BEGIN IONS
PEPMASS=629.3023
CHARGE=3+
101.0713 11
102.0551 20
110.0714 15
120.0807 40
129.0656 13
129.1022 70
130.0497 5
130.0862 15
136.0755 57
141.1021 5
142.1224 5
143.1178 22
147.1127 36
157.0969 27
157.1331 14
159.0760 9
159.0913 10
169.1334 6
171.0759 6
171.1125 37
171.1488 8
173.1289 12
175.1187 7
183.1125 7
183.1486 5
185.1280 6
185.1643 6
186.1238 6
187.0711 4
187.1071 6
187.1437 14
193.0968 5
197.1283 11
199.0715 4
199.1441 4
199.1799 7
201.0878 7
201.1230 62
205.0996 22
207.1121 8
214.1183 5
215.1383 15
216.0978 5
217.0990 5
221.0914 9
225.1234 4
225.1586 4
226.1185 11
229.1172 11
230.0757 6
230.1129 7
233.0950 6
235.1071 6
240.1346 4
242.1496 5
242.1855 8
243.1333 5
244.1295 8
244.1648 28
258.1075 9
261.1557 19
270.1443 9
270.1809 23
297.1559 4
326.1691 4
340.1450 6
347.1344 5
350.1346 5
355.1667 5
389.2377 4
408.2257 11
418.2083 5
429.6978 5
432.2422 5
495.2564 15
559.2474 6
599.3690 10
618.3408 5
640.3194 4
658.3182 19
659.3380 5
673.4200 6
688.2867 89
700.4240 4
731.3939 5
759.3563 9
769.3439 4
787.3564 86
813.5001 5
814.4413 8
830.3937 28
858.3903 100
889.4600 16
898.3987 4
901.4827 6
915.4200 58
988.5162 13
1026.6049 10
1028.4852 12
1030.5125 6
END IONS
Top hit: DRDATEVALGAEYSFNK
Confidence: firm, 99%
Theoretical neutral mass: 1884.8854 Da | Share of listed intensity explained: 65% | Cleavages seen: 11 of 16 | Observed mass: 1884.885 Da | Residues the ladder does not order: D1-T5, A11-E12
Labelled peaks: 858.39 -> b8 | 688.29 -> b6 | 787.36 -> b7 | 129.10 -> y1-H2O | 201.12 -> int. EV-CO | 915.42 -> y8 | 136.08 -> immonium Y | 120.08 -> immonium F | 171.11 -> int. VA | 147.11 -> y1 | 830.39 -> a8 | 143.12 -> int. VA-CO | 102.06 -> immonium E | 261.16 -> y2 | 658.32 -> y5 | 130.09 -> y1-NH3 | 495.26 -> y4 | 157.13 -> int. AL-CO | 129.07 -> int. GA | 1028.49 -> b10 | 229.12 -> int. EV | 101.07 -> int. GA-CO | 408.23 -> y3 | 159.08 -> int. DA-CO | 221.09 -> b4-NH3++ | 258.11 -> int. GAE | 207.11 -> int. SF-CO | 244.13 -> y2-NH3 | 201.09 -> int. AE | 235.11 -> int. SF | 559.25 -> b5 | 185.13 -> int. AL | 242.15 -> int. ALG | 217.10 -> int. SF-H2O | 429.70 -> b8++ | 769.34 -> b7-H2O | 898.40 -> y8-NH3 | 187.07 -> int. DA

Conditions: Protease for the digest: trypsin. Mass spectrometer: Q Exactive. Fragment peaks have been charge-reduced to 1+ wherever their charge could be determined.